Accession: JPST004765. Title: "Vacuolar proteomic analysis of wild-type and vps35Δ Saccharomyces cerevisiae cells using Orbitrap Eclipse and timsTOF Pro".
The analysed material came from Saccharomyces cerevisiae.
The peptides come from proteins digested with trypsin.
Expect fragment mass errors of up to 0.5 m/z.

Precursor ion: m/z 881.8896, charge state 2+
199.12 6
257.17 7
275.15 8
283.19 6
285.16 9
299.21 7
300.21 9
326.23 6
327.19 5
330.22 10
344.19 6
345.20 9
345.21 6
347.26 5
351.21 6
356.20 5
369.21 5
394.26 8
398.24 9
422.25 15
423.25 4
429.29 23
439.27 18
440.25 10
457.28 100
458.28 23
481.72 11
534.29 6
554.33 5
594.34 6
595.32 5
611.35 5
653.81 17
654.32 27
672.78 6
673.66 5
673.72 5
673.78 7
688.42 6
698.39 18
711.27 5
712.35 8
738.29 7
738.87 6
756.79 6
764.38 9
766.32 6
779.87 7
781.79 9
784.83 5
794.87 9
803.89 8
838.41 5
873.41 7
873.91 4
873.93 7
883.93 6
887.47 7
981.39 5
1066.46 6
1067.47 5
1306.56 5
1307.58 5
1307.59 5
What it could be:
#1 SAQGLPGSGEDETTGNDK, probability 0.99
Monoisotopic mass: 1761.7653 Da | Error: -0.4 ppm | Matched intensity: 45% | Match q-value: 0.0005 | Protein: Putative lipase ATG15 (ATG15, P25641) | Position in protein: 243-260 | Observed mass: 1761.765 Da | Order not shown by the fragments: A2-Q3, G9-D11, E12-T13, T14-K18
Labelled peaks: 534.29 = y5, 764.38 = y7, 1306.56 = y13, 653.81 = y13++, 738.87 = y15++, 838.41 = y17++, 344.19 = b4, 457.28 = b5, 554.33 = b6, 611.35 = b7, 698.39 = b8, 326.23 = b4-H2O, 439.27 = b5-H2O, 594.34 = b7-NH3, 738.29 = b9-NH3, 981.39 = b11-H2O, 429.29 = a5, 458.28 = b5 iso1